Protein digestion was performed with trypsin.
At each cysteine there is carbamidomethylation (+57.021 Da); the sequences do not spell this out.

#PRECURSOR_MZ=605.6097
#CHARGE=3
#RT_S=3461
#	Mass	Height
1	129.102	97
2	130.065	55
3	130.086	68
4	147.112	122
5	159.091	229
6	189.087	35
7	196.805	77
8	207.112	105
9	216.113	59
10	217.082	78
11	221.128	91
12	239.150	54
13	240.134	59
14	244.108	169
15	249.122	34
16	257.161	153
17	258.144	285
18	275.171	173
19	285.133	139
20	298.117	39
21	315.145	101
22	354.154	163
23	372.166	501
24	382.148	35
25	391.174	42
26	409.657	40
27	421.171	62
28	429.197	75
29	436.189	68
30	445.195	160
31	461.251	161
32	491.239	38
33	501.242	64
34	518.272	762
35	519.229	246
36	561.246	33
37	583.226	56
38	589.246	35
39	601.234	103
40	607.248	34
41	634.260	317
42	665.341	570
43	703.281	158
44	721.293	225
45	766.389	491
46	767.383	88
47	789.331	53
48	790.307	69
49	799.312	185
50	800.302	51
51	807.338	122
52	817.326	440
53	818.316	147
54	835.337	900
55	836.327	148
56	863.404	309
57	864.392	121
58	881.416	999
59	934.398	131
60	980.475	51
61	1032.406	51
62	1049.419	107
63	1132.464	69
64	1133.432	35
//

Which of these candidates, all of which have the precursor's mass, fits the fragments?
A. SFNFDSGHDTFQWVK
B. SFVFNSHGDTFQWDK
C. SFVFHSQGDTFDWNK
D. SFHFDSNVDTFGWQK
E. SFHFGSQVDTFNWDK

Option D: SFHFDSNVDTFGWQK. A count of matched b and y ions gives 2 for A, 2 for B, 2 for C, 16 for D and 4 for E.

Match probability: 99%
Fragment annotation:
- y1-H2O, 129.10
- y1-NH3, 130.09
- y1, 147.11
- W immonium, 159.09
- int. DT-CO, 189.09
- a2, 207.11
- int. GW-CO, 216.11
- int. DT, 217.08
- int. TF-CO, 221.13
- int. GW, 244.11
- int. TF, 249.12
- y2-H2O, 257.16
- y2-NH3, 258.14
- y2, 275.17
- int. FH, 285.13
- int. WQ, 315.15
- b3-H2O, 354.15
- b3, 372.17
- int. FGW, 391.17
- b7-NH3(2+), 409.66
- int. DTFG, 421.17
- y3, 461.25
- a4, 491.24
- y4-NH3, 501.24
- y4, 518.27
- b4, 519.23
- b5, 634.26
- y5, 665.34
- b6-H2O, 703.28
- b6, 721.29
- y6, 766.39
- a7, 807.34
- b7-H2O, 817.33
- b7-NH3, 818.32
- b7, 835.34
- y7-H2O, 863.40
- y14(2+), 864.39
- y7, 881.42
- b8, 934.40
- y8, 980.48
- b9-NH3, 1032.41
- b9, 1049.42
- b10-H2O, 1132.46